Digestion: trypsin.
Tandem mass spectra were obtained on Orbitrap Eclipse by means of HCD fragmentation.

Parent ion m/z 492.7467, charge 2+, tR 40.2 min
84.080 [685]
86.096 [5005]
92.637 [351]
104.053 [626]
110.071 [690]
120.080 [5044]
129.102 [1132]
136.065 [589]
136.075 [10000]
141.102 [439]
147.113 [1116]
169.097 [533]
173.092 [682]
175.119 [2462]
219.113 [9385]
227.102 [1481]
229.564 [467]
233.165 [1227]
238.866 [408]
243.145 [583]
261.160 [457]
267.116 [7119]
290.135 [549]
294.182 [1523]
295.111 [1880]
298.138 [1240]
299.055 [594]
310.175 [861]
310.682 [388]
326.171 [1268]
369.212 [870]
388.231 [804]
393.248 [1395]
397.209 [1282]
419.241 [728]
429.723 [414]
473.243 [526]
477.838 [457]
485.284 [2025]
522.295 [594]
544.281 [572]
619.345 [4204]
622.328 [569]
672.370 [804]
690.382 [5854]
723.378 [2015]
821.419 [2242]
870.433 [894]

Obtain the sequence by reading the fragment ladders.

Precursor m/z 492.7467, charge 2+, neutral mass 983.479 Da.

In the y series, reading runs from the C-terminus and begins at water plus a proton (19.018):
y1 147.113: +128.095 = K
y2 294.182: +147.069 = F
y3 393.248: +99.066 = V
y4 522.295: +129.047 = E
y5 619.345: +97.050 = P
y6 690.382: +71.037 = A
y7 821.419: +131.037 = M
Mass difference, last y ion to MH+: 163.07 = Y

Result: YMAPEVFK, 983.479 Da (calculated).

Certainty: 0.99
Ions assigned: 147.11 y1+; 294.18 y2+; 393.25 y3+; 522.30 y4+; 619.35 y5+; 310.18 y5++; 690.38 y6+; 821.42 y7+; 295.11 b2+; 129.10 y1-H2O+; 672.37 y6-H2O+; 267.12 a2+; 141.10 internal AP-CO; 169.10 internal AP; 227.10 internal PE; 298.14 internal APE; 326.17 internal PEV; 397.21 internal APEV; 473.24 internal PEVF; 84.08 imm K-NH3; 104.05 imm M; 120.08 imm F; 136.08 imm Y